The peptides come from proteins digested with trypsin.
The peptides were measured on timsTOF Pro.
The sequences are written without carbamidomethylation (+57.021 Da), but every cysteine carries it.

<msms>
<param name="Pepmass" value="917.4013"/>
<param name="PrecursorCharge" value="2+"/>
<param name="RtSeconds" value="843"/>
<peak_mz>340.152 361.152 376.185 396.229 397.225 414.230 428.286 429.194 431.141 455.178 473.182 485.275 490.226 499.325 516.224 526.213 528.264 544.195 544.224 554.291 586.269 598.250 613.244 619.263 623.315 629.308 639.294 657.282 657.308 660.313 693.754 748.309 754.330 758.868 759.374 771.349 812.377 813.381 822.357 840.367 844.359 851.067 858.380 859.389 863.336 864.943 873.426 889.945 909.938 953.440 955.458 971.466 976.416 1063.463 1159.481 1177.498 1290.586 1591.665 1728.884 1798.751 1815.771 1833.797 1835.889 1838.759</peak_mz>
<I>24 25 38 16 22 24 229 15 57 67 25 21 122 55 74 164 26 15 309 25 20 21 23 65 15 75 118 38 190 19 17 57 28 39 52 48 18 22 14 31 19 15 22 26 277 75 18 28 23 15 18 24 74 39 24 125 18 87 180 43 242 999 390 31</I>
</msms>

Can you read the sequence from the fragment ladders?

At charge 2+, a precursor m/z of 917.4013 gives a neutral mass of 1832.788 Da.

y series, C-terminal residue first, counted from water plus a proton (19.018):
y ion 376.185: +357.167 = an unread stretch
y ion 490.226: +114.041 = N
y ion 619.263: +129.037 = E
y ion 748.309: +129.046 = E
y ion 863.336: +115.027 = D
y ion 976.416: +113.080 = L/I
y ion 1063.463: +87.047 = S
y ion 1177.498: +114.035 = N
y ion 1290.586: +113.088 = L/I
y ion 1591.665: +301.079 = an unread stretch
From the final y ion to the whole peptide (MH+): 242.13 = a gap that fits E + L/I, or K + N (order open)

b fragments, read from the N-terminus, starting with one proton (1.007):
b ion 473.182: +472.175 = an unread stretch
b ion 544.224: +71.042 = A
b ion 657.308: +113.084 = L/I
b ion 771.349: +114.041 = N
b ion 858.380: +87.031 = S
b ion 971.466: +113.086 = L/I

The complement of y 1591.665 lies 230.04 from b 473.182: possibly D + D

Combined: [242.13][230.04]ALNSLDEEN[357.167]. These steps give only the mass of each gap. Mass does not tell L from I, so L stands for either.

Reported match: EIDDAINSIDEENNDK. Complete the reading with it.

- EI: calculated 242.127, observed 242.13
- DD: calculated 230.054, observed 230.04
- NDK: calculated 357.165, observed 357.167
Calculated mass 1832.791 Da; observed 1832.788 Da.

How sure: 99%
Ions assigned: b3-H2O at 340.152; y3 at 376.185; b4-H2O at 455.178; b4 at 473.182; y4 at 490.226; b5-H2O at 526.213; b5 at 544.224; y5 at 619.263; a6 at 629.308; b6-H2O at 639.294; b6 at 657.308; y6 at 748.309; b7-NH3 at 754.330; b7 at 771.349; b8-H2O at 840.367; y15-NH3 2+ at 844.359; b8 at 858.380; y7 at 863.336; b9 at 971.466; y8 at 976.416; y9 at 1063.463; y10-H2O at 1159.481; y10 at 1177.498; y11 at 1290.586; y14 at 1591.665; p at 1833.797